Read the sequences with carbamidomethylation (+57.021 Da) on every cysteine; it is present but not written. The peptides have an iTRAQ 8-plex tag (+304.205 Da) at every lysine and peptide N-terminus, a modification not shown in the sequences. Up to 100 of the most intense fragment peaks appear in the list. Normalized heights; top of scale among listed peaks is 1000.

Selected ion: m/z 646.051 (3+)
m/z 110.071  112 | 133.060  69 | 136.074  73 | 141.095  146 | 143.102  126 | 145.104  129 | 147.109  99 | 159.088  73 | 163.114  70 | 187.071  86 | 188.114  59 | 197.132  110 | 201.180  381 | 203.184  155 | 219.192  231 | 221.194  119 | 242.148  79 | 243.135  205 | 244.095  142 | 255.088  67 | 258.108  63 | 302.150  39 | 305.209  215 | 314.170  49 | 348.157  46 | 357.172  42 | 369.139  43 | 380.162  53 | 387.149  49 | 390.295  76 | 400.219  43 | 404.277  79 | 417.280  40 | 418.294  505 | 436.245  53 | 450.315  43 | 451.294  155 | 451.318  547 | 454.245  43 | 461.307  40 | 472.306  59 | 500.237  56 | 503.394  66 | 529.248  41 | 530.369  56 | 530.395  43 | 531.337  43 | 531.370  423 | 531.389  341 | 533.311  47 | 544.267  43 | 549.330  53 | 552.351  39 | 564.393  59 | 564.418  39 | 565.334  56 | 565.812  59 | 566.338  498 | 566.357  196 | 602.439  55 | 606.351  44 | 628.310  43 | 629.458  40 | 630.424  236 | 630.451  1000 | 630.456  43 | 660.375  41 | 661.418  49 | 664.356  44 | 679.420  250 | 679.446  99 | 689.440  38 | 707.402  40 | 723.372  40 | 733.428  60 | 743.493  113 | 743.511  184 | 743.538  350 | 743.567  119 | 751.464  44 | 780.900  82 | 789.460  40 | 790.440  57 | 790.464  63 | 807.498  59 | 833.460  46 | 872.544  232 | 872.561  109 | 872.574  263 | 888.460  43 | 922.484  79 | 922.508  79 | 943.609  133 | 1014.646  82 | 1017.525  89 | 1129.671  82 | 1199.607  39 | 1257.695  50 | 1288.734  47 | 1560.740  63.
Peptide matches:
1. LLVLEAADQLDK (99%)
Modifications: only the fixed ones
Elemental formula: C73[13C]14H150N20[15N]2O26
Share of listed intensity explained: 42%
Backbone bonds with an ion: 11 of 11
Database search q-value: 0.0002
From protein: Acyl-CoA dehydrogenase IBR3 (Ahy_Scaffold6g108257, A0A444WQ05)
Precursor neutral mass: 1935.131 Da
Ion assignments: 258.108: int. AAD | 305.209: cleaved tag | 314.170: int. LEA | 387.149: int. EAAD | 390.295: a1 | 418.294: b1 | 436.245: y9 3+ | 451.318: y1 | 503.394: a2 | 531.389: b2 | 566.338: y2 | 630.451: b3 | 661.418: y3-H2O | 679.420: y3 | 743.538: b4 | 790.464: y4-NH3 | 807.498: y4 | 872.574: b5 | 922.508: y5 | 943.609: b6 | 1014.646: b7 | 1129.671: b8

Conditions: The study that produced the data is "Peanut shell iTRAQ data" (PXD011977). Material from Arachis hypogaea was analysed. Sample details: run type: fraction series; material: shell; extract: high-pH reversed-phase peptide fraction; itraq channels: mixed treatment conditions. enzyme=trypsin. Run on TripleTOF 5600.